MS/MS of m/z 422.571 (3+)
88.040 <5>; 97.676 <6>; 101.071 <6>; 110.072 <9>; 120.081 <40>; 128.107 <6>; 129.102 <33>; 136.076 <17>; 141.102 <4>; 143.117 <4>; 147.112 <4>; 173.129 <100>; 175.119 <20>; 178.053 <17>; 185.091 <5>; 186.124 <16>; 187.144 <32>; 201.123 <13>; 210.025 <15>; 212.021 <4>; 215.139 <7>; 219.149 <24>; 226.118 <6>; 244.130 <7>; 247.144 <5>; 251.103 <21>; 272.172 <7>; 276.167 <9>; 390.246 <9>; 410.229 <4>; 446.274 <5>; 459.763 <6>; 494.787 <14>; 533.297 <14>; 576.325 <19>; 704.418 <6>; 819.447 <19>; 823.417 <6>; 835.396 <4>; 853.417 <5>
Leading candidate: SIFVDKWSKR (confidence 0.99)
Mods: none
Elemental formula: C59H92N16O15
Calculated monoisotopic mass: 1264.6928 Da
Intensity explained: 52%
Bonds covered: 7 of 9
Precursor neutral mass: 1264.691 Da
Ions assigned: 88.040 -> D immonium, 120.081 -> F immonium, 173.129 -> a2, 175.119 -> y1, 201.123 -> b2, 219.149 -> int FV-CO, 244.130 -> int DK, 247.144 -> int FV, 390.246 -> y3, 410.229 -> y6^2, 459.763 -> y7^2, 533.297 -> y8^2, 576.325 -> y4, 704.418 -> y5, 819.447 -> y6

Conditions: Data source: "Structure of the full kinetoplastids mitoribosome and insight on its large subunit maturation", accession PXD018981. Species in the dataset: Leishmania tarentolae and Trypanosoma cruzi cruzi. Proteolytic enzyme: trypsin. Spectra from Q Exactive, fragmentation method HCD.